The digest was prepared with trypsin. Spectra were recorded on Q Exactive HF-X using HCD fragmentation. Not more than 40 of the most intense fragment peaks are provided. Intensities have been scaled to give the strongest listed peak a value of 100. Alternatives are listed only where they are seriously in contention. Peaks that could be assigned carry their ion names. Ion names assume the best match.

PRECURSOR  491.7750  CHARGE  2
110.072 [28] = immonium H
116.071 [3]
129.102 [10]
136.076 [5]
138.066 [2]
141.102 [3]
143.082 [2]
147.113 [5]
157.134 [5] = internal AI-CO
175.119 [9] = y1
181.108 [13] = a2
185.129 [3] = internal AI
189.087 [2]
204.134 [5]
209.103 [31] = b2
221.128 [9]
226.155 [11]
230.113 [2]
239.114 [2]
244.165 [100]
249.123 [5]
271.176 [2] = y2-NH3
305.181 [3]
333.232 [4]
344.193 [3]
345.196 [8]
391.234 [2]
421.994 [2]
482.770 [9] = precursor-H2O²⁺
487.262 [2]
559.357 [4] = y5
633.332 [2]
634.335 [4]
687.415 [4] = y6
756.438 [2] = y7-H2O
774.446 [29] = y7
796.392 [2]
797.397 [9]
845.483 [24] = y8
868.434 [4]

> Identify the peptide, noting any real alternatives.
1. HASQSAIIR (confidence 99%)